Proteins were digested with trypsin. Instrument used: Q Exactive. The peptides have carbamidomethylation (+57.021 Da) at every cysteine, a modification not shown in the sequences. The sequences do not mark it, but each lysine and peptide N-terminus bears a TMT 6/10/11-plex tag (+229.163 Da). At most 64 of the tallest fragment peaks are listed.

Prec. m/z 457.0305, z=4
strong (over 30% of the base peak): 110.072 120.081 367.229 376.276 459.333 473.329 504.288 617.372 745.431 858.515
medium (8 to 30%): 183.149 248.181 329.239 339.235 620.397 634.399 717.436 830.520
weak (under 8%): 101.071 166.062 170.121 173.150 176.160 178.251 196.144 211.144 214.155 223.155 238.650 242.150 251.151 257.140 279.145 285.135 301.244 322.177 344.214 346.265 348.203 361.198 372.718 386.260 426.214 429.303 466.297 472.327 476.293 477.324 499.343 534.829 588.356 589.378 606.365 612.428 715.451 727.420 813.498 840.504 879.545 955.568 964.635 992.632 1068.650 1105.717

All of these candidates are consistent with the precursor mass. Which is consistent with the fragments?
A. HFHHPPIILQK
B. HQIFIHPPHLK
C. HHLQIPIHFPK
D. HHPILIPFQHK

Choice C, HHLQIPIHFPK. Matches among the b and y ions: 2 for A, 2 for B, 11 for C and 3 for D.

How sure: firm
Ion assignments: {"101.071": "immonium Q", "110.072": "immonium H", "120.081": "immonium F", "183.149": "IP-CO internal", "211.144": "IP internal", "214.155": "LQ-CO internal", "223.155": "HL-CO internal", "242.150": "LQ internal", "251.151": "HL internal", "257.140": "HF-CO internal", "285.135": "HF internal", "339.235": "a1", "348.203": "PIH internal", "367.229": "b1", "376.276": "y1", "473.329": "y2", "476.293": "a2", "504.288": "b2", "534.829": "b7(2+)", "589.378": "a3", "617.372": "b3", "620.397": "y3", "717.436": "a4", "727.420": "b4-H2O", "745.431": "b4", "830.520": "a5", "840.504": "b5-H2O", "858.515": "b5", "955.568": "b6", "1068.650": "b7"}